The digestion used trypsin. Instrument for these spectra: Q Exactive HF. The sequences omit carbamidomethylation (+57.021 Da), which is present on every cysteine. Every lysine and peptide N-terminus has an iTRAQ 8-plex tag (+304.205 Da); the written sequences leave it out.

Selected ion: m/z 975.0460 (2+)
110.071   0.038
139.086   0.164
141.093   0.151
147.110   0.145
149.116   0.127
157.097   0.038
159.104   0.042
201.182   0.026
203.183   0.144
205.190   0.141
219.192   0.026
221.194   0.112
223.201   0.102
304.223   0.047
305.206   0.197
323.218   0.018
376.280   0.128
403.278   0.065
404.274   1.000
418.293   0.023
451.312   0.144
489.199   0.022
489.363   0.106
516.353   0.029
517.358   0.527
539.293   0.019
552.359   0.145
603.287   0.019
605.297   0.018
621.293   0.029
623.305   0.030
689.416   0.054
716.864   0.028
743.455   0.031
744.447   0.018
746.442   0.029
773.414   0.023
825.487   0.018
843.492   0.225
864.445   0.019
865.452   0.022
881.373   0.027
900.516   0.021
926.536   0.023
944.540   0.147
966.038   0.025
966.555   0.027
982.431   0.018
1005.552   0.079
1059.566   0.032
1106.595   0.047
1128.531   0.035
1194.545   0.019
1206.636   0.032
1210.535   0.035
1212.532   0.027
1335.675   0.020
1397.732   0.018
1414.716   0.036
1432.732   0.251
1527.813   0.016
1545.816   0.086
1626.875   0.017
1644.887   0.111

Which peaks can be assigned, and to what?
- 451.312: y1 +K
- 552.359: y2 +T
- 689.416: y3 +H
- 746.442: y4 +G
- 843.492: y5 +P
- 944.540: y6 +T
- 1059.566: y7 +D
- 1206.636: y8 +F
- 1335.675: y9 +E
- 1432.732: y10 +P
- 716.864: y10^2
- 1545.816: y11 +L
- 773.414: y11^2
- 404.274: b1 +V
- 517.358: b2 +L
- 743.455: b4 +PE
- 1005.552: b6 +FD
- 1106.595: b7 +T
- 1397.732: b10 +PGH
- 825.487: y5-18
- 926.536: y6-18
- 1414.716: y10-18
- 1527.813: y11-18
- 376.280: a1
- 489.363: a2
- 966.038: prec-18^2
- 110.071: imm H

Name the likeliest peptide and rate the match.
* VLPEFDTPGHTK (prob. 0.99)

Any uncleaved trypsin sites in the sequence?
No, none.

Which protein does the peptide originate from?
beta-N-acetylhexosaminidase (C7M84_009892, A0A423T5V8), residues 260 to 271.

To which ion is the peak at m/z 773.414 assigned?
Peak m/z 773.414 -> y11^2: the last 11 residues (LPEFDTPGHTK), charge 2+.